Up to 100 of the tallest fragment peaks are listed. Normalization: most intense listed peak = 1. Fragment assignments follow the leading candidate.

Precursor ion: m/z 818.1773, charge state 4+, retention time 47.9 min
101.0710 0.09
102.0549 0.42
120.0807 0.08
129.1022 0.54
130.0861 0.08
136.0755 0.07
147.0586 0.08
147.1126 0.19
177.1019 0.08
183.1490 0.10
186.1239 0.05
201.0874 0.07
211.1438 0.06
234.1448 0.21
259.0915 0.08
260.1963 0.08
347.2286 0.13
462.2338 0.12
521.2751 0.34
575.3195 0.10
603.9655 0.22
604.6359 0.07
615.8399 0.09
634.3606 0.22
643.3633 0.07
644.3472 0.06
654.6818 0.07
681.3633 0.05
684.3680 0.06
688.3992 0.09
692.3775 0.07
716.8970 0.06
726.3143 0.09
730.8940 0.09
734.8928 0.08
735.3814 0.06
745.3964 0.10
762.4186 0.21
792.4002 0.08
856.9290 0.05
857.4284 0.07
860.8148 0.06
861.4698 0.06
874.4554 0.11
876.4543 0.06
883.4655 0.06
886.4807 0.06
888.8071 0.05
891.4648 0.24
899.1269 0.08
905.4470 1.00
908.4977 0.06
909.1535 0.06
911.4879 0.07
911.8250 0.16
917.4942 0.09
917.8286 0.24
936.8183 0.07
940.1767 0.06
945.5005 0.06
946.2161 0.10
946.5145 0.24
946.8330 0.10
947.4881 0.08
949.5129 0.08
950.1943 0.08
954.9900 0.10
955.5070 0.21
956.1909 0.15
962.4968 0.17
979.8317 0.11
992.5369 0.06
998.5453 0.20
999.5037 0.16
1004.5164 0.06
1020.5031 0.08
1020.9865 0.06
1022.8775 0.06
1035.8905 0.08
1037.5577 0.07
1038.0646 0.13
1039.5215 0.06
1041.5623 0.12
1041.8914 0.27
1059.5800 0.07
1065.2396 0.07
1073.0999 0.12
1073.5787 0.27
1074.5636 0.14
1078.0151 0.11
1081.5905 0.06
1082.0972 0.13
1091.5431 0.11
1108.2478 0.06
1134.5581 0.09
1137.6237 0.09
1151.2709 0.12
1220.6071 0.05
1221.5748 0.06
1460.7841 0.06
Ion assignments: y1 (147.1126), y2 (260.1963), y13^2+ (734.8928), y14^2+ (792.4002), y15^2+ (856.9290), y16^2+ (905.4470), y16^3+ (603.9655), y17^2+ (954.9900), y18^2+ (1020.5031), y19^2+ (1078.0151), y20^2+ (1134.5581), y24^3+ (899.1269), y25^3+ (936.8183), y26^3+ (979.8317), b4 (462.2338), b5 (575.3195), b6 (688.3992), b8 (874.4554), b11^2+ (615.8399), b12^2+ (681.3633), b13 (1460.7841), b13^2+ (730.8940), y1-18 (129.1022), y1-17 (130.0861), y9-17 (955.5070), b8-17 (857.4284), a2 (177.1019), Imm-E (102.0549), Imm-F (120.0807)
Putative IDs:
#1 GFKEILEGKLDMVPEDAFFMRGGIDDVLK	0.90
Mods: none | Mass error: +8.8 ppm | Cleavages seen: 15 of 28 | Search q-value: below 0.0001 | Source protein: ATP synthase subunit beta (atpD, B2UNX4) | Protein's organism: Akkermansia muciniphila | Order taken from the database: G1-K3, E7-G8, A17-V27

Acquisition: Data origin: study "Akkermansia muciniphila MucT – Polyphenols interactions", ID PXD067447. Species: Akkermansia muciniphila ATCC BAA-835. Sample details: strain: MucT (ATCC BAA-835); material: cells; medium: basal medium; treatment: vehicle control; time: 21 h. Digested with trypsin. For these measurements the instrument was Orbitrap Exploris 480 and fragmentation was done by HCD.